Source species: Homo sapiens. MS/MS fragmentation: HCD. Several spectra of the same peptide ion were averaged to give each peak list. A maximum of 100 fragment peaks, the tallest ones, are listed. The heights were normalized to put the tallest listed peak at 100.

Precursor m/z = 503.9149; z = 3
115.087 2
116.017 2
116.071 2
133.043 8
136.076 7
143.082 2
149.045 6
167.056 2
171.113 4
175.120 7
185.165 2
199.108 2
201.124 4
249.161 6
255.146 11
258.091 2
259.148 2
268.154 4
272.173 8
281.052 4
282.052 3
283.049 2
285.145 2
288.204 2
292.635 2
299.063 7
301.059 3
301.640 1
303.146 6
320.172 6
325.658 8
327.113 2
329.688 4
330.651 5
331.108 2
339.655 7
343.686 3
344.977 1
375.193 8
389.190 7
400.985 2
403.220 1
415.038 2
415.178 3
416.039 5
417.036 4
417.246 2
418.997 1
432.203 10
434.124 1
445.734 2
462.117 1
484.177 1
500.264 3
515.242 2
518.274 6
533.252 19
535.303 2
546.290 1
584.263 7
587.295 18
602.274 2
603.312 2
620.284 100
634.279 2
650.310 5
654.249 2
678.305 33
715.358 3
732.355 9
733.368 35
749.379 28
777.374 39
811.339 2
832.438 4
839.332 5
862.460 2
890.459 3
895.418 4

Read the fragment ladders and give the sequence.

Charge 3+ and m/z 503.9149 put the neutral mass of the precursor at 1508.723 Da.

y series from the C-terminal end, starting value H2O + H+ (19.018):
y1 175.120: +156.102 = R
y2 272.173: +97.053 = P
y 432.203: +160.030 = possibly C + G (order not shown)
y 533.252: +101.049 = T
y 620.284: +87.032 = S
y 733.368: +113.084 = L/I
y 832.438: +99.070 = V
From the end of the y ladder to the whole peptide (MH+): 677.29 = a gap of unknown composition

b-ion ladder, read starting at the N-terminus, from a single proton (1.007):
b2 320.172: +319.165 = possibly R + Y (order not shown)
b4 518.274: +198.102 = possibly P + T (order not shown)
b 678.305: +160.031 = possibly C + G (order not shown)
b 777.374: +99.069 = V
b 890.459: +113.085 = L/I

Together the steps give (319.165 Da)(198.102 Da)(160.031 Da)VLST(160.030 Da)PR, with each open stretch written as its mass. Mass does not tell L from I, so L stands for either.

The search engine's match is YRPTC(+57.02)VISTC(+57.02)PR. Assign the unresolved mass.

319.165 = YR (calculated 319.164)
198.102 = PT (calculated 198.100)
160.031 = C(+57.02) (calculated 160.031)
160.030 = C(+57.02) (calculated 160.031)
The whole peptide comes to 1508.723 Da, against 1508.723 measured.

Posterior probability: 0.99
Identified fragments: y_5 at 620.284; b_6 at 777.374; y_6 at 733.368; b_5 at 678.305; a_6 at 749.379; y_4 at 533.252; y_2-NH3 at 255.146; y_3 at 432.203; y_2 at 272.173; immonium C(cam) at 133.043; immonium Y at 136.076; b_5++ at 339.655; b_6++ at 389.190; y_1 at 175.120; b_2 at 320.172; b_2-NH3 at 303.146; b_4 at 518.274; a_5 at 650.310; b_5-H2O++ at 330.651; int(PT-CO) at 171.113; int(IS) at 201.124; y_7 at 832.438; b_4-H2O at 500.264; b_7 at 890.459; y_3-NH3 at 415.178; y_6-H2O at 715.358; a_7 at 862.460; y_5-H2O at 602.274; int(PT) at 199.108; y_4-H2O at 515.242; int(C(+57.02)P) at 258.091; b_7++ at 445.734; y_5-H2O++ at 301.640